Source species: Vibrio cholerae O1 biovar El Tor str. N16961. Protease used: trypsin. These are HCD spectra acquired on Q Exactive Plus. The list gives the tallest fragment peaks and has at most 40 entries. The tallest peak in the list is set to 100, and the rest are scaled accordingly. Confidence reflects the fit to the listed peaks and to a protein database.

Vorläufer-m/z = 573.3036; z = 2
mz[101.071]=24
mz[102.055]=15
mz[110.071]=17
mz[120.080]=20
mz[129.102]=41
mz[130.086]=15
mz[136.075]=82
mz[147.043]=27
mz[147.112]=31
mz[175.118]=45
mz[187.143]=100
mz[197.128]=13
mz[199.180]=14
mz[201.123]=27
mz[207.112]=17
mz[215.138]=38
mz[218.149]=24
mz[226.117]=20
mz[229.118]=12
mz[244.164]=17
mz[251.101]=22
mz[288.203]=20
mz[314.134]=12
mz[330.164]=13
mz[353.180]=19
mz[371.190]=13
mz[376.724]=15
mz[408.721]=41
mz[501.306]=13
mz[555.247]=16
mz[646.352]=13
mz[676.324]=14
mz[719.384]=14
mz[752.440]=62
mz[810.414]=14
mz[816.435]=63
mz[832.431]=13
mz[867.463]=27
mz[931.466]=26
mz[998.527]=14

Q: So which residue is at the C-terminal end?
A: R, arginine.

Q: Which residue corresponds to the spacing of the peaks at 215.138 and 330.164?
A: The spacing of 115.026 matches aspartate (D), whose residue mass is 115.027.

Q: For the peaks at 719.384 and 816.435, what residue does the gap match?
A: It works out to 97.051, which fits proline (P) (residue mass 97.053).

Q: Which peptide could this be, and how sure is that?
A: TLDPM[+15.9949]ANVLR, probability 99%

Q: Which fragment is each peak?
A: 175.118 (y1); 187.143 (a2); 197.128 (b2-H2O); 215.138 (b2); 288.203 (y2); 330.164 (b3); 376.724 (y7-CH4SO²⁺); 408.721 (y7²⁺); 501.306 (y4); 719.384 (y6); 752.440 (y7-CH4SO); 816.435 (y7); 867.463 (y8-CH4SO); 931.466 (y8)

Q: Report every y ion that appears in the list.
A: y1, y2, y4, y6, y7 and y8.

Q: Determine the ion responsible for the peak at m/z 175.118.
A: That peak, m/z 175.118, is y1: the last residue (R), charge 1+.